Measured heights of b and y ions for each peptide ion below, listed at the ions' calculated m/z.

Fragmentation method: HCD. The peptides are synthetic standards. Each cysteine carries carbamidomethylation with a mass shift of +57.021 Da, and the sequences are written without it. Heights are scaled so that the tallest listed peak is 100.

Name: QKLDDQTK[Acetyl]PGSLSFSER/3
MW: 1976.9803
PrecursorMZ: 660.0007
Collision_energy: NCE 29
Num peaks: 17
175.119 4 y(1)
370.245 2 b(3)
391.194 3 y(3)
490.246 45 y(9)++
500.259 4 b(8)++
538.262 5 y(4)
575.299 6 y(10)++
600.299 3 b(5)
625.294 19 y(5)
728.357 3 b(6)
738.378 8 y(6)
825.410 9 y(7)
829.405 13 b(7)
882.432 20 y(8)
979.484 100 y(9)
999.511 10 b(8)
1149.590 2 y(10)

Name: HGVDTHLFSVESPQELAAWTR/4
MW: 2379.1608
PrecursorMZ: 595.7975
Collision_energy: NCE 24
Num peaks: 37
175.119 6 y(1)
276.167 9 y(2)
302.664 2 y(5)++
324.148 3 b(6)++
359.206 6 y(6)++
380.690 5 b(7)++
409.183 5 b(4)
454.225 6 b(8)++
462.246 35 y(3)
469.561 4 b(13)+++
497.741 11 b(9)++
510.231 2 b(5)
512.248 11 b(14)+++
533.283 67 y(4)
536.283 21 y(9)++
547.275 9 b(10)++
555.262 56 b(15)+++
592.957 12 b(16)+++
604.320 96 y(5)
611.796 53 b(11)++
616.636 8 b(17)+++
640.315 3 b(18)+++
655.312 100 b(12)++
703.839 5 b(13)++
717.404 43 y(6)
760.374 4 b(7)
767.868 34 b(14)++
832.389 71 b(15)++
846.447 35 y(7)
888.931 4 b(16)++
907.442 4 b(8)
924.450 3 b(17)++
959.968 2 b(18)++
974.505 5 y(8)
1093.542 2 b(10)
1222.585 3 b(11)
1309.617 3 b(12)

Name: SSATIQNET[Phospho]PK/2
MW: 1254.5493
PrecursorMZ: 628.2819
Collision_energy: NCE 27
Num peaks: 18
147.113 5 y(1)
175.071 28 b(2)
244.166 23 y(2)
246.108 13 b(3)
347.156 47 b(4)
398.665 4 y(6)++
425.180 20 y(3)
455.208 18 y(7)++
460.240 13 b(5)
505.731 13 y(8)++
541.250 23 y(9)++
554.222 9 y(4)
584.766 5 y(10)++
668.265 64 y(5)
796.324 61 y(6)
909.408 100 y(7)
1010.455 95 y(8)
1081.493 39 y(9)

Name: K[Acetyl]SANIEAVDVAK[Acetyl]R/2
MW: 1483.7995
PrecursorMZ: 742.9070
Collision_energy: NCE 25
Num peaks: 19
175.119 3 y(1)
258.145 22 b(2)
329.182 16 b(3)
416.262 19 y(3)
443.225 22 b(4)
515.330 11 y(4)
556.309 40 b(5)
630.357 49 y(5)
685.352 13 b(6)
729.425 34 y(6)
756.389 5 b(7)
800.462 50 y(7)
855.457 14 b(8)
929.505 100 y(8)
1042.589 32 y(9)
1069.552 4 b(10)
1156.632 32 y(10)
1227.669 30 y(11)
1314.701 7 y(12)

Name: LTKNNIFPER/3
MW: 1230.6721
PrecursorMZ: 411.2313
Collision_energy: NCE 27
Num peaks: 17
175.119 17 y(1)
201.111 7 y(3)++
215.139 4 b(2)
274.645 4 y(4)++
286.164 3 b(5)++
304.162 3 y(2)
342.706 3 b(6)++
401.214 100 y(3)
457.277 2 b(4)
509.277 7 y(8)++
548.283 58 y(4)
559.801 12 y(9)++
571.320 27 b(5)
661.367 2 y(5)
684.404 15 b(6)
775.410 2 y(6)
889.453 7 y(7)

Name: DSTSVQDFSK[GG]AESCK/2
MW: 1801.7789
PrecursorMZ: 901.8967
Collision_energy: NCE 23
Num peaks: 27
147.113 6 y(1)
304.114 4 b(3)
307.143 14 y(2)
391.146 15 b(4)
394.175 38 y(3)
462.216 6 y(7)++
490.214 23 b(5)
523.218 20 y(4)
594.255 39 y(5)
618.273 15 b(6)
657.293 18 y(10)++
706.827 15 y(11)++
733.300 15 b(7)
750.343 46 y(12)++
800.867 38 y(13)++
836.393 25 y(6)
844.383 27 y(14)++
880.368 18 b(8)
923.425 55 y(7)
967.400 7 b(9)
1070.494 35 y(8)
1185.521 67 y(9)
1209.538 13 b(10)
1280.575 12 b(11)
1313.579 100 y(10)
1409.618 16 b(12)
1412.647 14 y(11)

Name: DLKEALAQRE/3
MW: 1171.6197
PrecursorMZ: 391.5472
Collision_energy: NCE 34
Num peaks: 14
148.060 6 y(1)
229.118 4 b(2)
252.132 3 y(4)++
304.162 10 y(2)
432.220 47 y(3)
472.762 3 y(8)++
486.256 14 b(4)
503.257 100 y(4)
529.304 3 y(9)++
557.293 33 b(5)
616.341 6 y(5)
670.377 5 b(6)
687.378 4 y(6)
816.421 3 y(7)

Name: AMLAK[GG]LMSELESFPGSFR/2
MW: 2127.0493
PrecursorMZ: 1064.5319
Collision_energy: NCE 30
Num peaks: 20
175.119 15 y(1)
203.085 11 b(2)
316.169 26 b(3)
387.206 14 b(4)
563.294 100 y(5)
629.344 26 b(5)
710.362 24 y(6)
742.428 33 b(6)
797.394 41 y(7)
871.433 20 y(14)++
873.469 18 b(7)
906.951 10 y(15)++
926.437 35 y(8)
1039.521 40 y(9)
1168.563 21 y(10)
1255.595 70 y(11)
1331.670 11 b(11)
1386.636 75 y(12)
1499.720 62 y(13)
1741.858 10 y(14)